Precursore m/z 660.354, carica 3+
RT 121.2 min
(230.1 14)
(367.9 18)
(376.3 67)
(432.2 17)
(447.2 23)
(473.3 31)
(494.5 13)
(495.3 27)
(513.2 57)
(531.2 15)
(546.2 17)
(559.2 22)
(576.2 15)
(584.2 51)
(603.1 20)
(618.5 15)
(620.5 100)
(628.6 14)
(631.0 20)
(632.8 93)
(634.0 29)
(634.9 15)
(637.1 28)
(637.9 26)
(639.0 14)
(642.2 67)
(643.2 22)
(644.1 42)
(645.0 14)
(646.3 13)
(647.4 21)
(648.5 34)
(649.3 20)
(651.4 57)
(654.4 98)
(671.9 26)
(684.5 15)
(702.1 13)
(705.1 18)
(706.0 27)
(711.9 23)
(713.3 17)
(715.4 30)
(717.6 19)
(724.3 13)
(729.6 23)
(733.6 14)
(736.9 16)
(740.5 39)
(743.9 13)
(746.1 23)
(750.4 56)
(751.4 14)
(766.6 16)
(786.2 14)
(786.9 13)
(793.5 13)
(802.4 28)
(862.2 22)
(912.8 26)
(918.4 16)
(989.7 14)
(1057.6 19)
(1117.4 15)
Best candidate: [TMT6plex]-YEDIPAAQFMAHK[TMT6plex]
Estimated confidence: confident, 99%
Elemental formula: C85[13C]8H141N19[15N]2O24S
Backbone bonds with an ion: 9 of 12
Assigned peaks: 376.3 [y1], 495.3 [b7^2+ or y2-H2O], 513.2 [y2], 531.2 [y7^2+], 559.2 [b8^2+], 584.2 [y3], 632.8 [b9^2+], 637.1 [b3], 654.4 [precursor-H2O^3+], 671.9 [y10^2+], 715.4 [y4], 729.6 [y11^2+], 750.4 [b4], 751.4 [b4 M+1], 802.4 [b12^2+], 862.2 [y5], 918.4 [b6], 1117.4 [b8]

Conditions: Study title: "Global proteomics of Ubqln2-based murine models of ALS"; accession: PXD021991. The study's record names Homo sapiens and Mus musculus. The study asks how loss or mutation of the proteasome shuttle UBQLN2, linked to familial ALS/FTD, changes the proteome of mouse neural tissue. This dataset is one TMT10-plex of hippocampus from Ubqln2 knockout and wild-type littermate male mice. It was split into 12 high-pH reversed-phase fractions, each analysed by SPS-MS3. Experimental condition: material: hippocampus; tmt channels: Ubqln2 knockout and wild type littermates mixed; method: TMT10-plex SPS-MS3, Orbitrap Fusion; fraction: 9. Digested with trypsin. Method used for fragmentation: CID. Low-resolution MS/MS; allow 0.5 m/z on fragment masses.